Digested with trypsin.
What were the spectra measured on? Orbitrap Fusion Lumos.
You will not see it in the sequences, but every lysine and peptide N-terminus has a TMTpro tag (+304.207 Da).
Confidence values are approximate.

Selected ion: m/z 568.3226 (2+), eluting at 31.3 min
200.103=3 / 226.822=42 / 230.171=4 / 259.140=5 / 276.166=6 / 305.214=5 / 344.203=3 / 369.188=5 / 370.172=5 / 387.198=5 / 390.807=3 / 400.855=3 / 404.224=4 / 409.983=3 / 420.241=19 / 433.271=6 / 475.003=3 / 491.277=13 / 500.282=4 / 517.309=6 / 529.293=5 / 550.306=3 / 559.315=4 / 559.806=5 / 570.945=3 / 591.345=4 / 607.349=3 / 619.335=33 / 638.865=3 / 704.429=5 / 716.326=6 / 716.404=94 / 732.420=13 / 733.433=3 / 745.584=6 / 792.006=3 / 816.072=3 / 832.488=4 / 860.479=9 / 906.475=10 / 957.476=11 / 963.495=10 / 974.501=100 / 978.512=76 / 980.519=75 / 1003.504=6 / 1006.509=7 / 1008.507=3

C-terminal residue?
Residue: arginine (R).

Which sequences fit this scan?
DAQLQTR [near certain, 99%]

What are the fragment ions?
276.166 y2, 404.224 y3, 517.309 y4, 716.404 y6, 420.241 b1, 491.277 b2, 619.335 b3, 732.420 b4, 860.479 b5, 259.140 y2-17, 387.198 y3-17, 500.282 y4-17, 591.345 a3, 704.429 a4, 832.488 a5, 559.315 precursor-18(2+), 559.806 precursor-17(2+), 305.214 whole tag

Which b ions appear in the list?
b1, b2, b3, b4 and b5.

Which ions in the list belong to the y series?
y2, y3, y4 and y6.

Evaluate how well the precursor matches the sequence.
The m/z calculates to 568.3232, so the error is -1.0 ppm.

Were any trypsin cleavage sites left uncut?
No missed sites.